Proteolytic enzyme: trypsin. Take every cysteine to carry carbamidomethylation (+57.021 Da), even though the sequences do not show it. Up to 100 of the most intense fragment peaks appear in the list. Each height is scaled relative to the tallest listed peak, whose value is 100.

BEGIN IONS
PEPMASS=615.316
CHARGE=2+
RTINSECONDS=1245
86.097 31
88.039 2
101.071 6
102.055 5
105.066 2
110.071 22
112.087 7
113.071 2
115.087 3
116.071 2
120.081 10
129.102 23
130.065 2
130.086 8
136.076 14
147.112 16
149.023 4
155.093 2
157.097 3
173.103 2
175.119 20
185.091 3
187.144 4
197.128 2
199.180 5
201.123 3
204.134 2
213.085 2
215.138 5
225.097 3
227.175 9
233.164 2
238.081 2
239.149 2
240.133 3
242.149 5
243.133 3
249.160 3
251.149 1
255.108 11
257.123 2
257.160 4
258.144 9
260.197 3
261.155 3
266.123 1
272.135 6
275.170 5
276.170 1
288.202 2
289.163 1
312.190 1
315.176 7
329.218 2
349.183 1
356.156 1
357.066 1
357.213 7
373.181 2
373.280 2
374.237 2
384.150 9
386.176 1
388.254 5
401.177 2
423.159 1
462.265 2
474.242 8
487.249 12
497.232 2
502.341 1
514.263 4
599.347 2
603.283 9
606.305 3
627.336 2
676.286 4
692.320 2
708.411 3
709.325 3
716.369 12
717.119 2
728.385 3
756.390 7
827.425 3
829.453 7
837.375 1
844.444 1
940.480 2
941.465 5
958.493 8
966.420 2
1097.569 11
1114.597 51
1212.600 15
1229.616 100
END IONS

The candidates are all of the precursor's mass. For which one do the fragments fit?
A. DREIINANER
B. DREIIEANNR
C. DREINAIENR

Best fit: B
The b and y ions that match come to 10 for A, 14 for B and 10 for C.

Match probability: 0.99
Peak identities: 86.097 [L/I immonium], 88.039 [a1], 102.055 [E immonium], 112.087 [R-NH3 immonium], 175.119 [y1], 255.108 [b2-NH3], 272.135 [b2], 289.163 [y2], 373.181 [a3], 384.150 [b3-NH3], 386.176 [y3-NH3], 401.177 [b3], 474.242 [y4], 497.232 [b4-NH3], 514.263 [b4], 603.283 [y5], 606.305 [prec-H2O++], 716.369 [y6], 756.390 [b6], 827.425 [b7], 829.453 [y7], 940.480 [y8-H2O], 941.465 [b8], 958.493 [y8], 1097.569 [y9-NH3], 1114.597 [y9], 1229.616 [prec]